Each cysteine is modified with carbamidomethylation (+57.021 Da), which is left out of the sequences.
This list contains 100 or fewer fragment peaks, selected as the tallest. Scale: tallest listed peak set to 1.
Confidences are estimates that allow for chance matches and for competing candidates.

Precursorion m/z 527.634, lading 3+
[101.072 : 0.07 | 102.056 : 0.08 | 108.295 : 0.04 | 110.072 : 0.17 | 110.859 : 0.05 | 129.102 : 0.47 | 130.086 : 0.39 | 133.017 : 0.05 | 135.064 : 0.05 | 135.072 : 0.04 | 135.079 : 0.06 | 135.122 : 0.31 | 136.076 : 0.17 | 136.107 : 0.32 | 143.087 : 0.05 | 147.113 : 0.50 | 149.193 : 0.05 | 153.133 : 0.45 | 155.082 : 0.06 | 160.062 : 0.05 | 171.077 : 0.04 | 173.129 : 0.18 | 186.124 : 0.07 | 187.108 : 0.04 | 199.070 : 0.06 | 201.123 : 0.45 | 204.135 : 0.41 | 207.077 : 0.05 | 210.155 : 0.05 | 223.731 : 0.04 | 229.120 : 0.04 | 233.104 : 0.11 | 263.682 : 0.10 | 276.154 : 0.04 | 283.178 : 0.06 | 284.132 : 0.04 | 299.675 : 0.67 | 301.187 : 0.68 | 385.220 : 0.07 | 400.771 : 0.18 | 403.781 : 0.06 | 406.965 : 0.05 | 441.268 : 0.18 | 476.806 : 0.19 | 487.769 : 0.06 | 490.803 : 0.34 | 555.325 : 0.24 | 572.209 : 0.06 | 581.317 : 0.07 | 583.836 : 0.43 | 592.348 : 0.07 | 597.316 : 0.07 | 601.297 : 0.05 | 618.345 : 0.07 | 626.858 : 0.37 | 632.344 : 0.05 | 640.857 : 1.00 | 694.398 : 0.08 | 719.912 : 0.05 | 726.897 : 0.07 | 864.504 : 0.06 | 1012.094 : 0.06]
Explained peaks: y1 +K at 147.113; y2 +G at 204.135; y3 +P at 301.187; y6 +EGN at 601.297; b5 2+ at 299.675; b8 2+ +IIG at 441.268; b9 2+ +V at 490.803; b10 2+ +E at 555.325; b11 2+ +G at 583.836; b12 2+ +N at 640.857; y1-H2O at 129.102; y1-NH3 at 130.086; y2-H2O at 186.124; y2-NH3 at 187.108; y3-H2O at 283.178; b5-NH3 at 581.317; b6-NH3 at 694.398; b8-NH3 at 864.504; b12-NH3 2+ at 632.344; int. PG at 155.082; int. DI-CO at 201.123; int. DI at 229.120; immonium E at 102.056
Possible identities:
1. LRRGDIIGVEGNPGK [confident, 99%]
Modified residues: none; Elemental formula: C67H117N23O21; Share of listed intensity explained: 61%; Bond coverage: 8 of 14

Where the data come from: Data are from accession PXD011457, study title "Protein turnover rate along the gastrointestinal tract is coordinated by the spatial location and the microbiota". The biological material was derived from Mus musculus. Conditions of this sample: treatment: germ-free. The digesting enzyme was trypsin. MS/MS fragmentation: HCD.